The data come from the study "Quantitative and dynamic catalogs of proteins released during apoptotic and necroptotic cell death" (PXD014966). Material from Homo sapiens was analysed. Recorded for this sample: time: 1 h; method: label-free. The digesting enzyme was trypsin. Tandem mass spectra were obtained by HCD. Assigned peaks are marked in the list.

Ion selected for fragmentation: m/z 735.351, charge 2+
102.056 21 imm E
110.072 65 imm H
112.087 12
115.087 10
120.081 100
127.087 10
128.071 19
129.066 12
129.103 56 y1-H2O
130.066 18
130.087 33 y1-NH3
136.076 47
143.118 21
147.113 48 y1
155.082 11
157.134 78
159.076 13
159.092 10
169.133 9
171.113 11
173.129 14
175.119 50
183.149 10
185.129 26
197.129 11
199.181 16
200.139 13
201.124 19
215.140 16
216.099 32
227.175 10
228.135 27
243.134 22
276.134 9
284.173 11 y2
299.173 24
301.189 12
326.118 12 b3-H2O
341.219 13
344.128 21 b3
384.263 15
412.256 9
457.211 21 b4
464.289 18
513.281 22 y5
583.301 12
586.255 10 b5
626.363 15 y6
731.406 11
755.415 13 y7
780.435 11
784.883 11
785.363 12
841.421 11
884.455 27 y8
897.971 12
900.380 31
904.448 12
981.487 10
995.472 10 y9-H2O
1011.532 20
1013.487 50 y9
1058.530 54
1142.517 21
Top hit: C[+39.9949]SLLEEELGATHK [0.70]